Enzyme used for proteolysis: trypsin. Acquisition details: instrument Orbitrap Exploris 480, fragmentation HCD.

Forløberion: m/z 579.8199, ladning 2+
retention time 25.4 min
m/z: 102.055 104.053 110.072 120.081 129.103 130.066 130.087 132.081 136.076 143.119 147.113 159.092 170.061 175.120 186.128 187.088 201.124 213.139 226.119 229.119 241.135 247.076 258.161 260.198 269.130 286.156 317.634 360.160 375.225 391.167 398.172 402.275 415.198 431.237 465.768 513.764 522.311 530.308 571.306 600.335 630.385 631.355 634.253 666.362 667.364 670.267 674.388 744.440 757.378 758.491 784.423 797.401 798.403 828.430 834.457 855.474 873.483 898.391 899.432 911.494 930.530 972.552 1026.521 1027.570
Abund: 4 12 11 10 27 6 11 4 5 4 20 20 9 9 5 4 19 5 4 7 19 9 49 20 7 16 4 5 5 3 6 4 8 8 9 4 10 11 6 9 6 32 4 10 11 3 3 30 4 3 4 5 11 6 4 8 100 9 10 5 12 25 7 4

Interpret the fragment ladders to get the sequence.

The precursor appears at m/z 579.8199 with charge 2+; its neutral mass is 1157.625 Da.

y series, read from the C-terminus, beginning at water plus a proton (19.018):
y1 175.120: +156.102 = R
y3 431.237: +256.117 = tentatively Q + Q
y4 530.308: +99.071 = V
y5 631.355: +101.047 = T
y6 744.440: +113.085 = L/I
y7 873.483: +129.043 = E
y8 972.552: +99.069 = V
Last y ion to whole peptide (MH+): 186.08 = W

b series | from N-terminus | start H+ (1.007):
b2 286.156: +285.149 = a gap consistent with E + R, or V + W
b3 415.198: +129.042 = E

The steps fix WVELTV[256.117]R, where a mass stands for residues that they leave open. L is written for L/I.

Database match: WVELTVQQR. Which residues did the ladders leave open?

QQ accounts for the 256.117 gap (calc. 256.117).
Total: 1157.619 Da calculated, 1157.625 Da from the precursor.

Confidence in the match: 0.99
Fragment matches: 175.120 y1 +R, 431.237 y3 +QQ, 530.308 y4 +V, 631.355 y5 +T, 744.440 y6 +L, 873.483 y7 +E, 972.552 y8 +V, 286.156 b2 +WV, 415.198 b3 +E, 855.474 y7-18, 258.161 a2, 571.306 prec-17^2, 201.124 internal TV, 229.119 internal VE, 102.055 immonium E, 159.092 immonium W